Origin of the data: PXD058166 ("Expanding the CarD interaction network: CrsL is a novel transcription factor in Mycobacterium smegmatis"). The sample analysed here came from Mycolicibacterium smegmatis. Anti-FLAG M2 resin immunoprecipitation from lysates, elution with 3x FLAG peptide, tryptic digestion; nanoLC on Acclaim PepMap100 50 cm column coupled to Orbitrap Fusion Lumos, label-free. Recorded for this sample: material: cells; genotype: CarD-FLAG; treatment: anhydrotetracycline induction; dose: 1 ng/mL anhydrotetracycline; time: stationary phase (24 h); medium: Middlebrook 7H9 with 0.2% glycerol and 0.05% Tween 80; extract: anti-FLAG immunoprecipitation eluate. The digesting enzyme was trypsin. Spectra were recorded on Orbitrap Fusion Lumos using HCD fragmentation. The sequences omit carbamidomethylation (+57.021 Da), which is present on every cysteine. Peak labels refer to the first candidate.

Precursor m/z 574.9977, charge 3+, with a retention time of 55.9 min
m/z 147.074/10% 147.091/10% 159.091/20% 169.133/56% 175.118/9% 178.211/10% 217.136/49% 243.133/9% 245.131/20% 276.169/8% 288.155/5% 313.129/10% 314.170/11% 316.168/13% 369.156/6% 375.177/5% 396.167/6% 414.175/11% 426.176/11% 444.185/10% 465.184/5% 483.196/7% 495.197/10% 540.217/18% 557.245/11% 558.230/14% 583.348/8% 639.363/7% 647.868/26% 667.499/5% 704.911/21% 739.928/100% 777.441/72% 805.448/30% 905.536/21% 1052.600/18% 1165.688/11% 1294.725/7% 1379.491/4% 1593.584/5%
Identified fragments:
175.118: y_1
217.136: a_2
243.133: int(LE)
245.131: b_2
276.169: int(FK)
314.170: int(ALE)
316.168: b_3
583.348: y_9^2
647.868: y_10^2
739.928: y_12^2
777.441: y_6
805.448: y_13^2
905.536: y_7
1052.600: y_8
1165.688: y_9
1294.725: y_10
Sequence: LMALELFKPFVMKR
Conf.: almost certain, 99%
Alternative assignments: none
Calculated mass: 1721.9725 Da | Precursor mass error: -0.7 ppm | Matched intensity: 60% | Protein match: DNA-directed RNA polymerase subunit beta' (rpoC, A0QS66) | Measured neutral mass: 1721.971 Da